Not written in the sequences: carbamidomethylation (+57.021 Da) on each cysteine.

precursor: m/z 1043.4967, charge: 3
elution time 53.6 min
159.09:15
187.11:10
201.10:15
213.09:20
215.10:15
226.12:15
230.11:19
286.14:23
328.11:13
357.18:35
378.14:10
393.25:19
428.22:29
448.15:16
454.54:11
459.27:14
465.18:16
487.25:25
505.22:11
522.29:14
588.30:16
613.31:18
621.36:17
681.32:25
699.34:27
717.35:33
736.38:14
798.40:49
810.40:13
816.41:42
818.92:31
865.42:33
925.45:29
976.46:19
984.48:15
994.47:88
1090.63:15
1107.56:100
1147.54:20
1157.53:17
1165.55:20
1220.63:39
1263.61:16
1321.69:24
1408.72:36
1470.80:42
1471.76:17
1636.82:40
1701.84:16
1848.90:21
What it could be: {"SVTQATEVWYDPDPMSTLIEEDVEFVK": "99%"}
Modified residues: none; Molecular formula: C140H210N30O49S; Error: +3.2 ppm; Matched intensity: 69%; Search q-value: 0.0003; Observed mass: 3127.468 Da; Order not shown by the fragments: S1-V2, T3-A5, W9-Y10, P12-D13, P14-M15, F25-K27
Peak annotations:
imm. W 159.09
b2 187.11
int DP 213.09
int DV 215.10
int TQ 230.11
y3 393.25
int WYD 465.18
b5 487.25
y4 522.29
b6 588.30
y5 621.36
b7-H2O 699.34
b7 717.35
y6 736.38
b8-H2O 798.40
y14-NH3^2 810.40
b8 816.41
y14^2 818.92
y7 865.42
y8-H2O 976.46
b9-H2O 984.48
y8 994.47
y9 1107.56
b10-H2O 1147.54
b10 1165.55
y10 1220.63
y11 1321.69
y12 1408.72
y14 1636.82
y16 1848.90

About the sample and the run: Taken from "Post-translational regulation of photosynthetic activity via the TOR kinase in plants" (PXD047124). The origin of the sample is Nicotiana benthamiana. Experimental condition: material: leaf. Proteins were digested with trypsin. Data were collected with HCD fragmentation on Q Exactive.